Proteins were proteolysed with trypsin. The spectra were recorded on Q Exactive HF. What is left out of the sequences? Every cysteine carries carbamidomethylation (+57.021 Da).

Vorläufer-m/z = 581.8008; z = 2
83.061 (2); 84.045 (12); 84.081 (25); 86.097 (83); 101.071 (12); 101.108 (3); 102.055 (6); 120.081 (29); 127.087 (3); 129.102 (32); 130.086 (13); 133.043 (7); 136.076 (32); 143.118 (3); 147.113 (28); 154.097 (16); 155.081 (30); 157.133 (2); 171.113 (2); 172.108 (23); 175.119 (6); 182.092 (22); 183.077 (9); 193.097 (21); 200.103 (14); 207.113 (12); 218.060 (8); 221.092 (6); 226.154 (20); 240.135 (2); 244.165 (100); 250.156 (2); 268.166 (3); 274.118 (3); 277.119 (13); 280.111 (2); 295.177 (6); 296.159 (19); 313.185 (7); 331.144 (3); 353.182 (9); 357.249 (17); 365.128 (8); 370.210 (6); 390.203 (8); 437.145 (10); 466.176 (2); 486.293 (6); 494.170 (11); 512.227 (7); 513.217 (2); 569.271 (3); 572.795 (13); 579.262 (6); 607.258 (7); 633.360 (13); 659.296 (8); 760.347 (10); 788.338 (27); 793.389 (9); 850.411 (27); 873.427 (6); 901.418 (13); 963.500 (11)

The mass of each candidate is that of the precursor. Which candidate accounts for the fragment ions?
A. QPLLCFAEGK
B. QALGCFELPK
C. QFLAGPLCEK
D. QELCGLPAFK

Choice B, QALGCFELPK. The matched b and y ions number 1 for A, 11 for B, 1 for C and 1 for D.

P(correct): 0.99
Peak identities: 147.113 -> y1; 244.165 -> y2; 357.249 -> y3; 486.293 -> y4; 633.360 -> y5; 793.389 -> y6; 850.411 -> y7; 963.500 -> y8; 200.103 -> b2; 313.185 -> b3; 370.210 -> b4; 129.102 -> y1-H2O; 130.086 -> y1-NH3; 226.154 -> y2-H2O; 182.092 -> b2-H2O; 183.077 -> b2-NH3; 295.177 -> b3-H2O; 296.159 -> b3-NH3; 353.182 -> b4-NH3; 512.227 -> b5-H2O; 513.217 -> b5-NH3; 659.296 -> b6-H2O; 788.338 -> b7-H2O; 901.418 -> b8-H2O; 101.071 -> a1; 172.108 -> a2; 572.795 -> prec-H2O++; 143.118 -> int. LG-CO; 171.113 -> int. LG; 218.060 -> int. GC; 277.119 -> int. FE; 331.144 -> int. LGC; 365.128 -> int. GCF; 390.203 -> int. FEL; 437.145 -> int. CFE; 494.170 -> int. GCFE; 84.045 -> E-H2O immonium; 84.081 -> K-NH3 immonium; 86.097 -> L/I immonium; 101.108 -> K immonium; 102.055 -> E immonium; 120.081 -> F immonium; 133.043 -> C(cam) immonium